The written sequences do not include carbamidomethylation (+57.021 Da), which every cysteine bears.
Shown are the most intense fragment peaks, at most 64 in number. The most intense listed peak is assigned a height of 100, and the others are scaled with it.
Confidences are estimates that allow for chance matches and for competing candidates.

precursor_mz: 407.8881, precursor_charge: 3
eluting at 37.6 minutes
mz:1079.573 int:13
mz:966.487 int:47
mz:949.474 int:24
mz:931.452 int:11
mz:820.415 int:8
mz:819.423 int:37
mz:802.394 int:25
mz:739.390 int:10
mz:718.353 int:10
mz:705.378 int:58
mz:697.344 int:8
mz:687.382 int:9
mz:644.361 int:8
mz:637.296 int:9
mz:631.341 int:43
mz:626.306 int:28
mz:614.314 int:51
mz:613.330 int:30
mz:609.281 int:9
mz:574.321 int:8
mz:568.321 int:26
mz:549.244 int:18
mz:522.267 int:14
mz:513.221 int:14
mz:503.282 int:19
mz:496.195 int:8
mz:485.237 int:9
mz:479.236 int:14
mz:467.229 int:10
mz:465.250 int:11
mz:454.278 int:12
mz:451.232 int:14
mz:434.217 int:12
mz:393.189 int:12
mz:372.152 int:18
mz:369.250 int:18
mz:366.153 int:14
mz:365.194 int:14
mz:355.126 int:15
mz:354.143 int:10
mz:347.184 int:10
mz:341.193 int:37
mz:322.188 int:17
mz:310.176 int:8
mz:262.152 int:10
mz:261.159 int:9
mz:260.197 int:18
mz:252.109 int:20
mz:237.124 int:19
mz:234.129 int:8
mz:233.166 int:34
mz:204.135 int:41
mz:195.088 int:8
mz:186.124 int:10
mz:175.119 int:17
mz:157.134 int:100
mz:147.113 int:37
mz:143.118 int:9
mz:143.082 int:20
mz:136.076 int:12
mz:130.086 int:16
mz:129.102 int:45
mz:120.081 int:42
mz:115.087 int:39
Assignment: AALFNHNIHGK
Estimated confidence: almost certain
Chemical formula: C55H84N18O14
Calculated mass: 1220.6414 Da
Matched intensity: 43%
Measured neutral mass: 1220.642 Da
Stretches of unproven order: none
Assigned peaks: y1 147.113; y2 204.135; y3 341.193; y4 454.278; y5 568.321; y6 705.378; y7 819.423; y8 966.487; y9 1079.573; b2 143.082; y1-H2O 129.102; y1-NH3 130.086; y2-H2O 186.124; y7-NH3 802.394; a2 115.087; int HNI 365.194; int NHN 366.153; int NHNI 479.236; int FNHN 513.221; immonium F 120.081

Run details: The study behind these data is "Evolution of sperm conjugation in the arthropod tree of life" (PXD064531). Recorded for this sample: organism: Cuerna striata; material: spermatostyles (pooled from several males); extract: SDS-PAGE gel slice, in-gel tryptic digest; fraction: gel slice 2. For digestion, trypsin was used. Acquired on Orbitrap Fusion Lumos.